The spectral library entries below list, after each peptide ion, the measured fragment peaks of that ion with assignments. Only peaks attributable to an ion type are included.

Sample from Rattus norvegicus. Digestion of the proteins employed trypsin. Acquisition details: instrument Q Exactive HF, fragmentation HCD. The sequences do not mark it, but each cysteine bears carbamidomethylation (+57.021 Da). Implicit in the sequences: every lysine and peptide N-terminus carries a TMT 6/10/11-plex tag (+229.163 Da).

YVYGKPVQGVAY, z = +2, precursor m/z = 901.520
* (101.072 : 6) <imm(Q)>
* (136.076 : 11) <imm(Y)>
* (230.171 : 100) <cleaved tag>
* (253.119 : 6) <y2+>
* (285.156 : 6) <internal-VQG>
* (365.239 : 11) <a1+>
* (382.210 : 4) <internal-PVQG>
* (393.234 : 46) <b1+>
* (464.307 : 9) <a2+>
* (481.277 : 6) <internal-PVQGV>
* (492.304 : 34) <b2+>
* (552.316 : 4) <internal-PVQGVA>
* (633.388 : 26) <b7++>
* (655.367 : 17) <b3+>
* (677.419 : 5) <internal-VYGK>
* (697.418 : 40) <b8++>
* (712.384 : 8) <b4+>
* (725.928 : 57) <b9++>
* (733.391 : 11) <y7+>
* (775.464 : 84) <b10++>
* (810.982 : 54) <b11++>
* (893.006 : 23) <parent-NH3++>
* (1069.644 : 20) <b5+>
* (1147.669 : 14) <y9+>
* (1310.737 : 18) <y10+>
ID confidence: 99%